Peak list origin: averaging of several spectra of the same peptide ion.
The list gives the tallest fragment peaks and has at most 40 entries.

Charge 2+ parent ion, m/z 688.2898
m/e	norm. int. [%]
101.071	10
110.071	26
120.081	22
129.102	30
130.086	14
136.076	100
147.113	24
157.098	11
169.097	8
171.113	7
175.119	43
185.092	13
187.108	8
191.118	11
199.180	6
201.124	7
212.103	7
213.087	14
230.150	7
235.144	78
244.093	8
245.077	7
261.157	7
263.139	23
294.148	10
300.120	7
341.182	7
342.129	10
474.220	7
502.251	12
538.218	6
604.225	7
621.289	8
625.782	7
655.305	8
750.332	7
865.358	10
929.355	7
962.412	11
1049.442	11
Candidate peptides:
1. YVSPDEFDEM[Oxidation]K, 99%
Mods: oxidation on M10
Intensity explained: 74%
Bonds covered: 5 of 10
Organism: Escherichia coli
Residues whose order the peaks leave open: Y1-V2, S3-P4, D5-F7, D8-E9
Matched peaks:
147.11,y1
294.15,y2
538.22,y4
929.36,y7
263.14,b2
129.10,y1-H2O
130.09,y1-NH3
230.15,y2-CH4SO
474.22,y4-CH4SO
621.29,y5-CH4SO
750.33,y6-CH4SO
865.36,y7-CH4SO
962.41,y8-CH4SO
1049.44,y9-CH4SO
235.14,a2
157.10,internal SP-CO
169.10,internal VS-H2O
185.09,internal SP
187.11,internal VS
213.09,internal PD
245.08,internal DE
300.12,internal SPD
342.13,internal PDE
604.23,internal PDEFD
120.08,Imm-F
136.08,Imm-Y

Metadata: Organism: Escherichia coli. Fragment ions were generated by HCD.